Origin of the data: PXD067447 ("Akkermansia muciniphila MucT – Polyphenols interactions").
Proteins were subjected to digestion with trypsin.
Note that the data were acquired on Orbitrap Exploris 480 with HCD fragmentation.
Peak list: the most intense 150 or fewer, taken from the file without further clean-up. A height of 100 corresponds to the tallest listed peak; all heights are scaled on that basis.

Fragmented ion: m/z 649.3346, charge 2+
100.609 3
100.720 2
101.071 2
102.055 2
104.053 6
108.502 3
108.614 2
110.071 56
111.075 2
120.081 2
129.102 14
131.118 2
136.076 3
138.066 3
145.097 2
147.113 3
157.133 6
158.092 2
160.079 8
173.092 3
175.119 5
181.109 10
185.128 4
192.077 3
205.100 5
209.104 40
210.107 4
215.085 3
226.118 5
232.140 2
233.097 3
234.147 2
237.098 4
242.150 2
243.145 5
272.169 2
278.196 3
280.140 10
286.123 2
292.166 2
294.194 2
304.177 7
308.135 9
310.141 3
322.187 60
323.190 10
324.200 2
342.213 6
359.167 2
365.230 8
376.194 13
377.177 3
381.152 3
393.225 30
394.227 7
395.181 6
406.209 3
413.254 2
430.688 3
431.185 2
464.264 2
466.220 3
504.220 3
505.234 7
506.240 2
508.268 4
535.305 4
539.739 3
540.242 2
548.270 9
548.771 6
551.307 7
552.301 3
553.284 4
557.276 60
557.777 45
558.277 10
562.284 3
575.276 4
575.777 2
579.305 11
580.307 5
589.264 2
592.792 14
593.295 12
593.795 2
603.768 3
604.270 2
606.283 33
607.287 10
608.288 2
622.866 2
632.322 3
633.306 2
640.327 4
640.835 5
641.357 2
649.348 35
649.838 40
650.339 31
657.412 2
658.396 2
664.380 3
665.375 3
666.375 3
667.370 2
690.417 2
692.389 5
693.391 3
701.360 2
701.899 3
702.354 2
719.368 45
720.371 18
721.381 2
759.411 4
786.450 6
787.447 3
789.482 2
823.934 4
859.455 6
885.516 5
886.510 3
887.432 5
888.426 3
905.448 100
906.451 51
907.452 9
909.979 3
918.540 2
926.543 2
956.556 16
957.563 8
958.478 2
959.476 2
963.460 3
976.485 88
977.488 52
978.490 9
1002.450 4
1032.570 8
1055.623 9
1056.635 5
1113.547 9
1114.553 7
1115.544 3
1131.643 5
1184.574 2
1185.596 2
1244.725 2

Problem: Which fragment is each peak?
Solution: [(102.055, "imm E"), (110.071, "imm H"), (111.075, "imm H iso1"), (157.133, "a2"), (158.092, "y1-NH3"), (175.119, "y1"), (181.109, "int AH-CO"), (185.128, "b2"), (209.104, "int AH"), (210.107, "int AH iso1"), (232.140, "y2"), (280.140, "int AHA"), (294.194, "a3"), (304.177, "b3-H2O"), (322.187, "b3"), (323.190, "b3 iso1"), (359.167, "y4-NH3"), (365.230, "a4"), (376.194, "y4"), (393.225, "b4"), (394.227, "b4 iso1"), (395.181, "int HAW"), (466.220, "int AHAW"), (505.234, "y5"), (506.240, "y5 iso1"), (508.268, "int HAWL"), (548.270, "y10-H2O++"), (548.771, "y10-H2O++ iso1"), (551.307, "a5"), (557.276, "y10++"), (557.777, "y10++ iso1"), (558.277, "y10++ iso2"), (562.284, "b11++"), (579.305, "b5"), (580.307, "b5 iso1"), (592.792, "y11++"), (593.295, "y11++ iso1"), (593.795, "y11++ iso2"), (606.283, "y6"), (607.287, "y6 iso1"), (608.288, "y6 iso2"), (640.327, "parent-H2O++"), (640.835, "parent-H2O++ iso1"), (692.389, "b6"), (693.391, "b6 iso1"), (701.360, "y7-H2O"), (719.368, "y7"), (720.371, "y7 iso1"), (721.381, "y7 iso2"), (887.432, "y8-H2O"), (905.448, "y8"), (906.451, "y8 iso1"), (907.452, "y8 iso2"), (958.478, "y9-H2O"), (959.476, "y9-H2O iso1"), (976.485, "y9"), (977.488, "y9 iso1"), (978.490, "y9 iso2"), (1113.547, "y10"), (1114.553, "y10 iso1"), (1184.574, "y11")]

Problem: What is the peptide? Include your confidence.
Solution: IAHAWLTEGSGR - confident, 99%

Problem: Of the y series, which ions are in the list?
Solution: y1, y2, y4, y5, y6, y7, y8, y9, y10 and y11.